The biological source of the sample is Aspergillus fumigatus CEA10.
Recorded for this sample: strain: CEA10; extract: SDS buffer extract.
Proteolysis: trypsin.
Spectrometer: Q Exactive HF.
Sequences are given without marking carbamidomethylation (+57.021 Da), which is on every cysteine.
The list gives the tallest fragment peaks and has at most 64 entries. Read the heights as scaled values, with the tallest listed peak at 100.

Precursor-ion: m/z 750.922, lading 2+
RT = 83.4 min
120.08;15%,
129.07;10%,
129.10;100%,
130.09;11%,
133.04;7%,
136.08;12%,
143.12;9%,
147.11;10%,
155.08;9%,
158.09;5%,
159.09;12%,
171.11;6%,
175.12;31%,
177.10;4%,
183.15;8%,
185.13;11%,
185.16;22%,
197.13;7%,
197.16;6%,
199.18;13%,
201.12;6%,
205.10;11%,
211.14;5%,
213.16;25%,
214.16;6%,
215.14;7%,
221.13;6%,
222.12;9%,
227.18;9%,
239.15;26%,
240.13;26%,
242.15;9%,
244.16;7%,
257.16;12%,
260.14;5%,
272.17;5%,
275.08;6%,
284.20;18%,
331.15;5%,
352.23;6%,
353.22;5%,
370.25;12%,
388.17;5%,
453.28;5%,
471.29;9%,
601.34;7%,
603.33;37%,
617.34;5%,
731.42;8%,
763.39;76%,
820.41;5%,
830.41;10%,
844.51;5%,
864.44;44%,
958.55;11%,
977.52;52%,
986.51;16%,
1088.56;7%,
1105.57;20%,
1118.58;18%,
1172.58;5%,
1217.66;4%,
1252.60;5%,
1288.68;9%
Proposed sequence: IVAVCNLKPVTMR (near certain)
Modified residues: only the fixed ones | Share of listed intensity explained: 23% | Backbone bonds with an ion: 7 of 12 | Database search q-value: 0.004 | Protein's organism: Aspergillus fumigatus | Precursor neutral mass: 1499.829 Da | Order taken from the database: I1-V2, L7-K8, P9-M12
Peak annotations:
175.12  y1
603.33  y5
844.51  y7
958.55  y8
1118.58  y9
1217.66  y10
1288.68  y11
213.16  b2
284.20  b3
158.09  y1-NH3
185.16  a2
331.15  int AVC
388.17  int CNL
453.28  int NLKP
133.04  imm(C(cam))